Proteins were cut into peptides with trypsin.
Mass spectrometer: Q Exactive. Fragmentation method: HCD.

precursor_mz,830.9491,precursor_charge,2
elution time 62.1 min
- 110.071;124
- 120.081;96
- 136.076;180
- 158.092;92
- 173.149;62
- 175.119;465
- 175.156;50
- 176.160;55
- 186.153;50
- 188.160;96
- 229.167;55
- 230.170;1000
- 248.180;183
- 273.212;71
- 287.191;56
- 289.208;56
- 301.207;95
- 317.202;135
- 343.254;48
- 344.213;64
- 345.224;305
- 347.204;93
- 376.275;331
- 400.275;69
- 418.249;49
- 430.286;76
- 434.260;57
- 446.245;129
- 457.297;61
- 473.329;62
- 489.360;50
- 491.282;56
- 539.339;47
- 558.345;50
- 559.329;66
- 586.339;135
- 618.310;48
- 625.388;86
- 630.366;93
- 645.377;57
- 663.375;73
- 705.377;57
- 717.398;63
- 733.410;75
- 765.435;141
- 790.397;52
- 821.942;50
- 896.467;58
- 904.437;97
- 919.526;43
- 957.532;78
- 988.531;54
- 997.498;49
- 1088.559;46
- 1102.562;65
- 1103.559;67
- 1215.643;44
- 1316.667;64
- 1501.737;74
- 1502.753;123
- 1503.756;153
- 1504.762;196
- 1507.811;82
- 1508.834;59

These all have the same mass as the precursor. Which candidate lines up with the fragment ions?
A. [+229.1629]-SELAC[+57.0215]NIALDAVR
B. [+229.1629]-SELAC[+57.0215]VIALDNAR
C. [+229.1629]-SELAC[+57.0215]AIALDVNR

It is A, [+229.1629]-SELAC[+57.0215]NIALDAVR. Compare the matched b and y ions: 12 for A, 8 for B and 8 for C.

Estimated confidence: firm, 99%
Peaks accounted for: 230.17 intact tag; 175.12 y(1); 345.22 y(3); 317.20 b(1); 446.25 b(2); 904.44 b(6); 630.37 b(4); 158.09 y(1)-NH3; 1103.56 y(10) isotope; 559.33 b(3); 1102.56 y(10); 1316.67 b(10); 289.21 a(1); 790.40 b(5); 821.94 p-H2O²⁺; 418.25 a(2); 1088.56 b(8); 1215.64 y(11)